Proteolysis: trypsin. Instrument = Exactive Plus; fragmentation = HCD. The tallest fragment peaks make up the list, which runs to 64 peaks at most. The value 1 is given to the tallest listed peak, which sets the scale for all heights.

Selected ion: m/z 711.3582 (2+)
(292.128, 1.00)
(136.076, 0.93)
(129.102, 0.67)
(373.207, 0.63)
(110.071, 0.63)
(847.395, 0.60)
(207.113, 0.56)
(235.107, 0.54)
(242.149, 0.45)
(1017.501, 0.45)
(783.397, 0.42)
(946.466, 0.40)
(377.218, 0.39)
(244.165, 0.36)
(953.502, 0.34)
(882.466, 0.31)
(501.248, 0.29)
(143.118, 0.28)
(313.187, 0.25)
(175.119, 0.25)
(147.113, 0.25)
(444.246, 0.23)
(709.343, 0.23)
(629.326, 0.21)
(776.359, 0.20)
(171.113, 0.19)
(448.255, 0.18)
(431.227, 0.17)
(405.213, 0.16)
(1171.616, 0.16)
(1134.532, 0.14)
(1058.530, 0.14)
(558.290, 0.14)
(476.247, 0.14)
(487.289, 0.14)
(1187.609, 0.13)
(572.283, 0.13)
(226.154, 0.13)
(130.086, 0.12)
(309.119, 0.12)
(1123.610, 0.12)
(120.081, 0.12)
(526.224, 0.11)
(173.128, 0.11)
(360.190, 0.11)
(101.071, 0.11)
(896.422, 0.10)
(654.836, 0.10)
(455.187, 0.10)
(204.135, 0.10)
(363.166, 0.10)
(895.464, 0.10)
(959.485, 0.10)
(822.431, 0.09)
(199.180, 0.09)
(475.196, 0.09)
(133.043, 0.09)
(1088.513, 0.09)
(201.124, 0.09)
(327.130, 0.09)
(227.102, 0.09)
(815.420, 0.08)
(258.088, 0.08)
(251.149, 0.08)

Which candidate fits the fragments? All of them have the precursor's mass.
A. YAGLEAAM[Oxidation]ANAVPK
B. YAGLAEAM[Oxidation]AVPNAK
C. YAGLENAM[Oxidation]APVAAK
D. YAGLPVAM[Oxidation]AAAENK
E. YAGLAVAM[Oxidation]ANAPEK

Candidate E: YAGLAVAM[Oxidation]ANAPEK. b and y ions that find a matching peak: 7 for A, 8 for B, 6 for C, 6 for D and 14 for E.

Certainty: high
Ions assigned: 147.113 [y(1) +K], 373.207 [y(3) +PE], 444.246 [y(4) +A], 558.290 [y(5) +N], 629.326 [y(6) +A], 776.359 [y(7) +M[Oxidation]], 847.395 [y(8) +A], 946.466 [y(9) +V], 1017.501 [y(10) +A], 1187.609 [y(12) +GL], 235.107 [b(2) +YA], 292.128 [b(3) +G], 405.213 [b(4) +L], 476.247 [b(5) +A], 129.102 [y(1)-H2O], 130.086 [y(1)-NH3], 783.397 [y(8)-CH4SO], 882.466 [y(9)-CH4SO], 953.502 [y(10)-CH4SO], 1123.610 [y(12)-CH4SO], 207.113 [a(2)], 377.218 [a(4)], 448.255 [a(5)], 143.118 [int(GL-CO)], 171.113 [int(GL)], 227.102 [int(PE)], 242.149 [int(AGL)], 313.187 [int(AGLA)], 136.076 [Y immonium]